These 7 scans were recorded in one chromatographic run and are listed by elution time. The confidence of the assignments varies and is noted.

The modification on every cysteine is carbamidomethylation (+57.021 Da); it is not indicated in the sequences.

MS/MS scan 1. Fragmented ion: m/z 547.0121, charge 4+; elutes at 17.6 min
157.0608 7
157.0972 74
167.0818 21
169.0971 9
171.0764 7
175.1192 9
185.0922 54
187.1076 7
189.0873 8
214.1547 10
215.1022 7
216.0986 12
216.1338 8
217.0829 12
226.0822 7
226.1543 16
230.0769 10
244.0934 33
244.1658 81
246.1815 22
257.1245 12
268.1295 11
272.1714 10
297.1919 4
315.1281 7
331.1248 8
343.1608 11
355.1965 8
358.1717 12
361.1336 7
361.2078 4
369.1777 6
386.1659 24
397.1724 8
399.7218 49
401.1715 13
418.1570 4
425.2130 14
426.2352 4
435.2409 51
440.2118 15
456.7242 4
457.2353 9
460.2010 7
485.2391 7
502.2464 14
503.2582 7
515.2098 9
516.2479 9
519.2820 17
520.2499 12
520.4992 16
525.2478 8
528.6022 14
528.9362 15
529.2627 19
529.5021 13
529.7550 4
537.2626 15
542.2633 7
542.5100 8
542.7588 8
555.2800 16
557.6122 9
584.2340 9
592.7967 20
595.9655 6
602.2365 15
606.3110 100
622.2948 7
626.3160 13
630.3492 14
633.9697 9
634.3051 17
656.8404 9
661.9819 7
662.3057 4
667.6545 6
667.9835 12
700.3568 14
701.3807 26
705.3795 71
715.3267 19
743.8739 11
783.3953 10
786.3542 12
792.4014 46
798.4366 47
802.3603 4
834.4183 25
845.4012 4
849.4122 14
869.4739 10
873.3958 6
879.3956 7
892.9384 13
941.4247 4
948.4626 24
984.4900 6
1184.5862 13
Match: [+26.0157]-ASTDNSPSSKAEDAPAKEEPK
Probability: 75%
Alternatives: something unlisted (25%)
Ions assigned: y(2) (244.1658), y(3) 2+ (187.1076), y(4) (502.2464), y(5) (630.3492), y(6) (701.3807), y(7) (798.4366), y(7) 2+ (399.7218), y(8) (869.4739), y(8) 2+ (435.2409), y(11) (1184.5862), y(11) 2+ (592.7967), y(12) 2+ (656.8404), y(13) 2+ (700.3568), y(14) 2+ (743.8739), y(15) 2+ (792.4014), y(15) 3+ (528.6022), y(16) 3+ (557.6122), y(17) 2+ (892.9384), y(18) 3+ (633.9697), y(19) 3+ (667.6545), b(2) (185.0922), b(4) (401.1715), b(5) (515.2098), b(6) (602.2365), y(2)-H2O (226.1543), y(3)-H2O (355.1965), y(8)-H2O 2+ (426.2352), y(15)-H2O 2+ (783.3953), b(2)-H2O (167.0818), b(3)-H2O (268.1295), b(6)-H2O (584.2340), a(2) (157.0972), p-H2O 4+ (542.5100), p-NH3 4+ (542.7588), int AP (169.0971), int ST-H2O (171.0764), int ST (189.0873), int SK (216.1338), int TD (217.0829), int DN (230.0769), int PAK (297.1919), int TDN (331.1248), int NSPS (386.1659), int STDN (418.1570), int PAKEE (555.2800), y(15) 3+ 13C (528.9362), y(18) 3+ 13C (634.3051), y(19) 3+ 13C (667.9835)

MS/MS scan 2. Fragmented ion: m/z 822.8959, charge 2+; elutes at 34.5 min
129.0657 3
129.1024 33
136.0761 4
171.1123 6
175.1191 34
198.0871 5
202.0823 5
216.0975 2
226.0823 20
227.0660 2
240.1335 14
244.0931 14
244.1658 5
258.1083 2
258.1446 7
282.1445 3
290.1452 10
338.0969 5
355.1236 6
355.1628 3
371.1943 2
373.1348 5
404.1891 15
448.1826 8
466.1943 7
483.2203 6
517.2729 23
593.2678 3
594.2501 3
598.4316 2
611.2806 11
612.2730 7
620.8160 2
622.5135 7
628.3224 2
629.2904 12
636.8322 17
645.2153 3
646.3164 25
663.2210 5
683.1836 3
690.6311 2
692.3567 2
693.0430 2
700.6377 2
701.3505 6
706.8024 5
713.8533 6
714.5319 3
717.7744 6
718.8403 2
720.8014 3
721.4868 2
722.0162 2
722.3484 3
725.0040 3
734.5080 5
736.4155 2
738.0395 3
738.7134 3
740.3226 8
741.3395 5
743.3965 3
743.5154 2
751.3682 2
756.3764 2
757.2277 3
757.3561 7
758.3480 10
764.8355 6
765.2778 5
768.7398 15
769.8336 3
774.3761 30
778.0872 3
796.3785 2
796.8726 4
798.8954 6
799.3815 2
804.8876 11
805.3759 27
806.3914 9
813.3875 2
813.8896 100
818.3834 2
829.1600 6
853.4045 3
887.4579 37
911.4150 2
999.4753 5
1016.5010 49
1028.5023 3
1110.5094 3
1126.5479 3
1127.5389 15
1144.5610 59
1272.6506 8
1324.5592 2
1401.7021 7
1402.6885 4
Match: [+42.0106]-SNEKQELQELNDR
Probability: 90%
Alternatives: none found
Ions assigned: y(1) (175.1191), y(2) (290.1452), y(3) (404.1891), y(4) (517.2729), y(5) (646.3164), y(6) (774.3761), y(7) (887.4579), y(8) (1016.5010), y(9) (1144.5610), y(10) (1272.6506), y(10) 2+ (636.8322), y(11) (1401.7021), y(11) 2+ (701.3505), b(2) (244.0931), b(3) (373.1348), b(5) (629.2904), b(8) (999.4753), y(9)-H2O (1126.5479), y(9)-NH3 (1127.5389), y(10)-NH3 2+ (628.3224), b(2)-H2O (226.0823), b(2)-NH3 (227.0660), b(3)-H2O (355.1236), b(4)-H2O (483.2203), b(5)-H2O (611.2806), b(6)-H2O (740.3226), b(7)-H2O (853.4045), b(9)-H2O (1110.5094), a(2) (216.0975), p-H2O 2+ (813.8896), int EK-H2O (240.1335), int QE (258.1083), int EK (258.1446), int QEL (371.1943)

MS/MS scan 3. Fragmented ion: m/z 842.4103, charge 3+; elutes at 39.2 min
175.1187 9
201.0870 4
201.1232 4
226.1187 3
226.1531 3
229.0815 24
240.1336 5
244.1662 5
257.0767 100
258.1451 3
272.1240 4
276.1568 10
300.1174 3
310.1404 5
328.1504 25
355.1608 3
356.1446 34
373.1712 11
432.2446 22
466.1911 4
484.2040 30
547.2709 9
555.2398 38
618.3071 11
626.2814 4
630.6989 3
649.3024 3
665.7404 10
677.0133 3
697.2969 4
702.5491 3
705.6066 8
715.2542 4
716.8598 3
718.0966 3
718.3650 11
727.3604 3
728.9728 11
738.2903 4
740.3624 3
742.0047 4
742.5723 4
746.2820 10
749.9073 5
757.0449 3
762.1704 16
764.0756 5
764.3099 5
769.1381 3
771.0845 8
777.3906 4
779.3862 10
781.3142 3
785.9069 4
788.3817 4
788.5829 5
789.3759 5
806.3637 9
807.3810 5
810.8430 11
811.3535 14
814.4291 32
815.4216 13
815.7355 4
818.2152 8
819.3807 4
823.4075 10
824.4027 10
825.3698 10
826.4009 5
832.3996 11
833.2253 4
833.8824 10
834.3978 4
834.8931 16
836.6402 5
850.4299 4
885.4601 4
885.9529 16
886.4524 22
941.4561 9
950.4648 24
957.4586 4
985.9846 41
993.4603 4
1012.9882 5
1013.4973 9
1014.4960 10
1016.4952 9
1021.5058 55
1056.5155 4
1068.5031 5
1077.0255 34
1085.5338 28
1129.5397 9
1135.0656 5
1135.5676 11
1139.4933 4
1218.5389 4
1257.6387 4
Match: [+26.0157]-DDVQAAEAEANKKDEAPVADGVEK
Probability: 90%
Alternatives: none found
Ions assigned: y(2) (276.1568), y(4) (432.2446), y(5) (547.2709), y(6) (618.3071), y(8) (814.4291), y(9) (885.4601), y(11) (1129.5397), y(12) (1257.6387), y(15) 2+ (785.9069), y(16) 2+ (850.4299), y(17) 2+ (885.9529), y(18) 2+ (950.4648), y(19) 2+ (985.9846), y(20) 2+ (1021.5058), y(21) 2+ (1085.5338), y(22) 2+ (1135.0656), y(22) 3+ (757.0449), b(2) (257.0767), b(3) (356.1446), b(4) (484.2040), b(5) (555.2398), b(6) (626.2814), y(2)-H2O (258.1451), y(15)-NH3 2+ (777.3906), y(18)-H2O 2+ (941.4561), y(20)-NH3 2+ (1012.9882), y(21)-NH3 2+ (1077.0255), b(4)-H2O (466.1911), b(7)-NH3 (738.2903), a(2) (229.0815), a(3) (328.1504), int AE (201.0870), int AAE (272.1240), int KDE-H2O (355.1608), int KDE (373.1712), y(17) 2+ 13C (886.4524), y(20)-NH3 2+ 13C (1013.4973), y(22) 2+ 13C (1135.5676)

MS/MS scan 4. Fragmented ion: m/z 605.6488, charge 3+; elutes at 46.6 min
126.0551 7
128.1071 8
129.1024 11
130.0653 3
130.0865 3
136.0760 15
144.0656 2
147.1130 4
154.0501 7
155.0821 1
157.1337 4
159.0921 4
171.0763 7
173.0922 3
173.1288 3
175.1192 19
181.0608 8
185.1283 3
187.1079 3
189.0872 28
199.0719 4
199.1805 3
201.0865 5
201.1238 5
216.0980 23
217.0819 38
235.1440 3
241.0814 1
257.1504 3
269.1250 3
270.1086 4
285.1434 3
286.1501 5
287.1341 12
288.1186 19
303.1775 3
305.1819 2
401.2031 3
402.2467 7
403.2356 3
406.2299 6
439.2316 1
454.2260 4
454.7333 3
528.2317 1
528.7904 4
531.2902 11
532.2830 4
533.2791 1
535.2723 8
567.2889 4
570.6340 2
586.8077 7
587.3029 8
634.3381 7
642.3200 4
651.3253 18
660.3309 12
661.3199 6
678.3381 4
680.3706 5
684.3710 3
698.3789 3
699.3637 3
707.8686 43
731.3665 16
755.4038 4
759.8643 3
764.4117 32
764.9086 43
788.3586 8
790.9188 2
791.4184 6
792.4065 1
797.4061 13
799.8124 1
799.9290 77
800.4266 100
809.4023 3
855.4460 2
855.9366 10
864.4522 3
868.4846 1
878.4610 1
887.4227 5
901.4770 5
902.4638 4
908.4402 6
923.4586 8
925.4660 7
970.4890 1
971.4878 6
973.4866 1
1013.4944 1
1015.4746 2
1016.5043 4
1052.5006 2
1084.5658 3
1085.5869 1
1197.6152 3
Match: SQ[+0.9840]ALLERDGLAEEVQR
Probability: 98%
Alternatives: none found
Ions assigned: y(1) (175.1192), y(2) (303.1775), y(3) (402.2467), y(4) (531.2902), y(5) (660.3309), y(6) (731.3665), y(8) (901.4770), y(9) (1016.5043), y(10) 2+ (586.8077), y(11) 2+ (651.3253), y(12) 2+ (707.8686), y(13) 2+ (764.4117), y(14) 2+ (799.9290), y(15) 2+ (864.4522), b(2) (217.0819), b(3) (288.1186), b(4) (401.2031), b(9) (971.4878), b(10) (1084.5658), y(2)-NH3 (286.1501), y(5)-H2O (642.3200), y(13)-H2O 2+ (755.4038), y(14)-H2O 2+ (790.9188), y(14)-NH3 2+ (791.4184), y(15)-H2O 2+ (855.4460), y(15)-NH3 2+ (855.9366), b(2)-H2O (199.0719), b(3)-H2O (270.1086), a(2) (189.0872), int AL-CO (157.1337), int Q[+0.9840]A-CO (173.0922), int AL (185.1283), int Q[+0.9840]A (201.0865), y(13) 2+ 13C (764.9086), y(14) 2+ 13C (800.4266)

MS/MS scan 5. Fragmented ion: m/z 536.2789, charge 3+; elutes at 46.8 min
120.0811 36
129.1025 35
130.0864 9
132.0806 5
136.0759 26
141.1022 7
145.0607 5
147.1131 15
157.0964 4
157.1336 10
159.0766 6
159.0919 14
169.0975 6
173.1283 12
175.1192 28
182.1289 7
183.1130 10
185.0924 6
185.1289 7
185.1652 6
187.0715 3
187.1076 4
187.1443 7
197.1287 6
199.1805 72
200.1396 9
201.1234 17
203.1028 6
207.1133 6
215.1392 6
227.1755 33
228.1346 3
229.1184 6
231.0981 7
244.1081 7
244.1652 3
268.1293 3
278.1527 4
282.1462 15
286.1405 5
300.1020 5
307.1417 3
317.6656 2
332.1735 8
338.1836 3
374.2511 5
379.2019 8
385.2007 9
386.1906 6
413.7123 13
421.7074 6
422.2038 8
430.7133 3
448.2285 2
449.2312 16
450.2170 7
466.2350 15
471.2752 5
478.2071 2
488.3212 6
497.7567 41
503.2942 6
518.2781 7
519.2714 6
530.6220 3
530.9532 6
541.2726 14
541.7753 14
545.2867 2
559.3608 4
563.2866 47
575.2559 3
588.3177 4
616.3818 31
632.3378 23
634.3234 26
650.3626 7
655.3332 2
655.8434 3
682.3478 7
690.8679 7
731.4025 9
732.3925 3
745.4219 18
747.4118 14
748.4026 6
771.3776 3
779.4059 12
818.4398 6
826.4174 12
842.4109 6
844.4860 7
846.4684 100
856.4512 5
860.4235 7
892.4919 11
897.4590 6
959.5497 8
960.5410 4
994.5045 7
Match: [+42.0106]-M[+15.9949]QKEITALAPSTMK
Probability: 90%
Alternatives: none found
Ions assigned: y(1) (147.1131), y(2) (278.1527), y(3) (379.2019), y(4) (466.2350), y(5) (563.2866), y(5) 2+ (282.1462), y(6) (634.3234), y(6) 2+ (317.6656), y(7) (747.4118), y(8) (818.4398), b(4) (575.2559), b(7) (860.4235), b(7) 2+ (430.7133), y(1)-H2O (129.1025), y(1)-NH3 (130.0864), y(4)-H2O (448.2285), b(2)-H2O (300.1020), b(6)-H2O (771.3776), b(6)-H2O 2+ (386.1906), b(7)-H2O (842.4109), b(7)-H2O 2+ (421.7074), b(7)-NH3 2+ (422.2038)

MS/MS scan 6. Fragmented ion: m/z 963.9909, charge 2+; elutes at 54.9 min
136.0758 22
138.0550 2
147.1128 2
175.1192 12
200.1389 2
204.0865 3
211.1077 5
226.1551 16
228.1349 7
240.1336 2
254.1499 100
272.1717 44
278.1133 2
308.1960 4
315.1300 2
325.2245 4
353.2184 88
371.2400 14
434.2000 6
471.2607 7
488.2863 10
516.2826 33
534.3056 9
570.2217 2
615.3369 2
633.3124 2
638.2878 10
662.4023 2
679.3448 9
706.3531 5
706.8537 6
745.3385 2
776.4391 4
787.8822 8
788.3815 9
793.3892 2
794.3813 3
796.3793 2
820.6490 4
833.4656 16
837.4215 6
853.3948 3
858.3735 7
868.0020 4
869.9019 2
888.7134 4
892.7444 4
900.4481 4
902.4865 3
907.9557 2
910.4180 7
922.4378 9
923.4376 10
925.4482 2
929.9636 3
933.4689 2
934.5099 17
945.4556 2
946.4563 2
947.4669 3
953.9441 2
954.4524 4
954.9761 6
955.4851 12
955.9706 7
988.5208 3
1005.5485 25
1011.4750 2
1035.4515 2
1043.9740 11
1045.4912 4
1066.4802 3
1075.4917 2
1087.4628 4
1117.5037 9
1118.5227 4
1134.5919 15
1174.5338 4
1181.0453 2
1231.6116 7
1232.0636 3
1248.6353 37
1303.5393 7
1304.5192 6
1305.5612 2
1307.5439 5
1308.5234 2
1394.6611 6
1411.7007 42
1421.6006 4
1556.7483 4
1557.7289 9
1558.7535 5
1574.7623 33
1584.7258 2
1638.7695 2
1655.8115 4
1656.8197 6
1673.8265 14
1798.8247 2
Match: [+26.0157]-INVYYNEATGNKYVPR
Probability: 90%
Alternatives: none found
Ions assigned: y(1) (175.1192), y(2) (272.1717), y(3) (371.2400), y(4) (534.3056), y(5) (662.4023), y(6) (776.4391), y(7) (833.4656), y(8) (934.5099), y(9) (1005.5485), y(10) (1134.5919), y(11) (1248.6353), y(12) (1411.7007), y(12) 2+ (706.3531), y(13) (1574.7623), y(13) 2+ (787.8822), y(14) (1673.8265), y(14) 2+ (837.4215), b(2) (254.1499), b(3) (353.2184), b(4) (516.2826), b(5) (679.3448), b(6) (793.3892), b(7) (922.4378), b(13) (1556.7483), b(14) (1655.8115), y(9)-NH3 (988.5208), y(11)-NH3 (1231.6116), y(12)-NH3 (1394.6611), y(13)-NH3 (1557.7289), y(14)-NH3 (1656.8197), b(14)-NH3 (1638.7695), a(2) (226.1551), a(3) (325.2245), a(4) (488.2863), p-H2O 2+ (954.9761), p-NH3 2+ (955.4851), int YN (278.1133), int NEA (315.1300), int YYNE (570.2217), imm Y (136.0758), y(12) 2+ 13C (706.8537), y(13) 2+ 13C (788.3815), b(7) 13C (923.4376)

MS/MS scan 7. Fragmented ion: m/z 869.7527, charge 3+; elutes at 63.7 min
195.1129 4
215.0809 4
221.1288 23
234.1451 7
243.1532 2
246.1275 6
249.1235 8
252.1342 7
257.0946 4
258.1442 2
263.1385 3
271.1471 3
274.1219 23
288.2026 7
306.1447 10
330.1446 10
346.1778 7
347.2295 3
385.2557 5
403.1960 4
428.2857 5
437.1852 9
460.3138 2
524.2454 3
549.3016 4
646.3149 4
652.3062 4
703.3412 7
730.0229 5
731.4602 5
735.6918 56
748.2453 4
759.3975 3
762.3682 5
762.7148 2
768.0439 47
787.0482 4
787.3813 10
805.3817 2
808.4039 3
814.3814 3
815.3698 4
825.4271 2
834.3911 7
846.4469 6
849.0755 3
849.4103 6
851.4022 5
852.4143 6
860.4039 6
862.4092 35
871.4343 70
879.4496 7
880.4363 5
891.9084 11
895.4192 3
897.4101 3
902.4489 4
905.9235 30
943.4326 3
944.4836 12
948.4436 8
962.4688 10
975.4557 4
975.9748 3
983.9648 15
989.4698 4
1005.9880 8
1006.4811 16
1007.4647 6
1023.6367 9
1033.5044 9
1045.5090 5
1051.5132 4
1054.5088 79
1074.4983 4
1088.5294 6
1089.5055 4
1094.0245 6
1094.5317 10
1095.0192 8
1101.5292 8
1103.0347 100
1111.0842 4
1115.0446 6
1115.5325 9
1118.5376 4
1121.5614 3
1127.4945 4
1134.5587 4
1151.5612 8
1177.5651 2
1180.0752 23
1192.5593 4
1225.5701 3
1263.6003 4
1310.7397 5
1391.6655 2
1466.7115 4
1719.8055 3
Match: TFGPPPSLSPGAFSYSSSSR[+14.0157]FSSSR
Probability: 35%
Alternatives: something unlisted (65%)
Ions assigned: y(10) (1101.5292), y(16) 2+ (862.4092), y(17) 2+ (905.9235), y(18) 2+ (962.4688), y(19) 2+ (1005.9880), y(20) 2+ (1054.5088), y(21) 2+ (1103.0347), y(22) 2+ (1151.5612), y(22) 3+ (768.0439), y(23) 2+ (1180.0752), y(23) 3+ (787.0482), b(2) (249.1235), b(3) (306.1447), b(4) (403.1960), y(17)-NH3 2+ (897.4101), y(20)-H2O 2+ (1045.5090), y(21)-H2O 2+ (1094.0245), y(21)-NH3 2+ (1094.5317), a(2) (221.1288), int GPP (252.1342), y(23) 3+ 13C (787.3813), y(19) 2+ 13C (1006.4811)

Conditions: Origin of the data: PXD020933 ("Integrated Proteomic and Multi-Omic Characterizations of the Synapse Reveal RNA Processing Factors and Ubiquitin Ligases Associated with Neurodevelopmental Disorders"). Species listed for the study: Homo sapiens and Mus musculus. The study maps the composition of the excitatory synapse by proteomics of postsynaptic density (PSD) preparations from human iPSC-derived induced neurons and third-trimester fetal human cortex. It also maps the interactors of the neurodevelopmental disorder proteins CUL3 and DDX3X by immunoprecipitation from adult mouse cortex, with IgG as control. Conditions of this sample: strain: hiPSC-derived induced neurons; material: induced neurons; time: 3 weeks; extract: postsynaptic density fraction. Proteins were digested with trypsin. Spectra were acquired by HCD fragmentation; the instrument was Q Exactive.